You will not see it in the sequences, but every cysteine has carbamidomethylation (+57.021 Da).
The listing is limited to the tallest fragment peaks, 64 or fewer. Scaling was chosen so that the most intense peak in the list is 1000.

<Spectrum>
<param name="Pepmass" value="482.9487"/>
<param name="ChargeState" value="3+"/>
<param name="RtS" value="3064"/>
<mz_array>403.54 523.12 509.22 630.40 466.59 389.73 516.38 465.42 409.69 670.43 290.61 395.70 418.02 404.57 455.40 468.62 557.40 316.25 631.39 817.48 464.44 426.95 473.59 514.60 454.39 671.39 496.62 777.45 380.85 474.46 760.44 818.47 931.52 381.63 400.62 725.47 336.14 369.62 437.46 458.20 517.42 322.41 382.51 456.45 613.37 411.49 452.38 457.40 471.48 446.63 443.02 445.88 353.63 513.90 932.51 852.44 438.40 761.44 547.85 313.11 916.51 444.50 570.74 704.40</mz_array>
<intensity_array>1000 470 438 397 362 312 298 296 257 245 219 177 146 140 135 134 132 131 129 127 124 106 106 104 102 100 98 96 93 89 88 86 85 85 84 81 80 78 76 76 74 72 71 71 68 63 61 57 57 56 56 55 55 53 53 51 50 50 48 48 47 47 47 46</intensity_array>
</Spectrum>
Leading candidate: IKDVTLFNLIDR (99%)
Mods: none; Monoisotopic mass: 1445.8242 Da; Share of listed intensity explained: 35%; Cleavages seen: 6 of 11; Protein match: MEKHLA domain-containing protein (CHLRE_03g186000v5, A0A2K3DY23); Protein positions: 209-220; Species: Chlamydomonas reinhardtii; Neutral mass: 1445.824 Da
Assigned peaks: {"523.12": "b9²⁺", "630.40": "y5", "466.59": "b8²⁺", "516.38": "y4", "670.43": "b6", "557.40": "b5", "631.39": "y5 iso1", "817.48": "b7", "671.39": "b6 iso1", "496.62": "y8²⁺", "777.45": "y6", "760.44": "y6-NH3", "818.47": "b7 iso1", "931.52": "b8", "517.42": "y4 iso1", "613.37": "y5-NH3", "445.88": "y7²⁺", "513.90": "b9-H2O²⁺", "932.51": "b8 iso1", "761.44": "y6-NH3 iso1"}

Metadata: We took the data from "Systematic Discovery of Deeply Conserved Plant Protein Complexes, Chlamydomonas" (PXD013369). Sample species: Chlamydomonas reinhardtii. Sample details: run type: fraction series; material: whole cells; fraction: 50. Cleavage enzyme: trypsin. Peptides were fragmented with CID. Fragment tolerance: 0.5 m/z.